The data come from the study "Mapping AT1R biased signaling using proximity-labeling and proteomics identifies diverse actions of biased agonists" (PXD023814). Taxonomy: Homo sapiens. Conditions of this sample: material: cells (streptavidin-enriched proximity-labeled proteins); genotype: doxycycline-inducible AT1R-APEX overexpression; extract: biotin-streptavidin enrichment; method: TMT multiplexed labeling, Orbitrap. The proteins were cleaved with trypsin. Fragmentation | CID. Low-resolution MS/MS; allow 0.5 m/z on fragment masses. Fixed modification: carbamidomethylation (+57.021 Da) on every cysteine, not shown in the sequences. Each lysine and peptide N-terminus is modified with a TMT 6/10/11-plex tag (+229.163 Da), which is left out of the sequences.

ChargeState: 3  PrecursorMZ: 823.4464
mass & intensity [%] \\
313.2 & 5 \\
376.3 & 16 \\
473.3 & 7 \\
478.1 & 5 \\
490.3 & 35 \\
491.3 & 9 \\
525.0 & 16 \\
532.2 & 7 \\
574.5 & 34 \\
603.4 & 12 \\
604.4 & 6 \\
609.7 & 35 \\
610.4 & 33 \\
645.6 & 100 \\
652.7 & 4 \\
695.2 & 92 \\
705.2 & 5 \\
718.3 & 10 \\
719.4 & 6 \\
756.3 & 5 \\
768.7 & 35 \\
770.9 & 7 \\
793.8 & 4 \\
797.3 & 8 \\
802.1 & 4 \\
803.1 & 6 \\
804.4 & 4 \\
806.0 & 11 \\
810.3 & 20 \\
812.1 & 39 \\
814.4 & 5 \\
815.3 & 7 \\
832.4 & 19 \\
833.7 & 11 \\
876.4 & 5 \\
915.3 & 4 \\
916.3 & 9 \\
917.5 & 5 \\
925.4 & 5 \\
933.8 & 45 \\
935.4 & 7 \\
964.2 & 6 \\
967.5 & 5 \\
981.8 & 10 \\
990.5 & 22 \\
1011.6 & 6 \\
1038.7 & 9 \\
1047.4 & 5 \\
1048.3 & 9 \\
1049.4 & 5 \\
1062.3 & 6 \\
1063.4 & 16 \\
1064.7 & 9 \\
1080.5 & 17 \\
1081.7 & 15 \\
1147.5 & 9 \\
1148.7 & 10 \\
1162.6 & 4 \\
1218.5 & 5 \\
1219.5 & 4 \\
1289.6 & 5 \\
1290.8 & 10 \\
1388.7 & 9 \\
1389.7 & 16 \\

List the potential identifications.
ANNSDFGLVAAVFTNDINK
Probability correct: 0.99

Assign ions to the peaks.
376.3 [y1], 473.3 [y2-NH3], 490.3 [y2], 491.3 [y2 iso1], 574.5 [b9²⁺], 603.4 [y3], 604.4 [y3 iso1], 609.7 [b10²⁺], 645.6 [b11²⁺], 695.2 [b12²⁺], 718.3 [y4], 768.7 [b13²⁺], 814.4 [y5-H2O], 832.4 [y5], 933.8 [b16²⁺], 935.4 [b7], 990.5 [b17²⁺], 1048.3 [b8], 1049.4 [b8 iso1], 1080.5 [y7], 1147.5 [b9], 1162.6 [y8-NH3], 1218.5 [b10], 1219.5 [b10 iso1], 1289.6 [b11], 1388.7 [b12]

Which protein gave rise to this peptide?
Retinal dehydrogenase 2 (ALDH1A2, O94788), residues 438 to 456.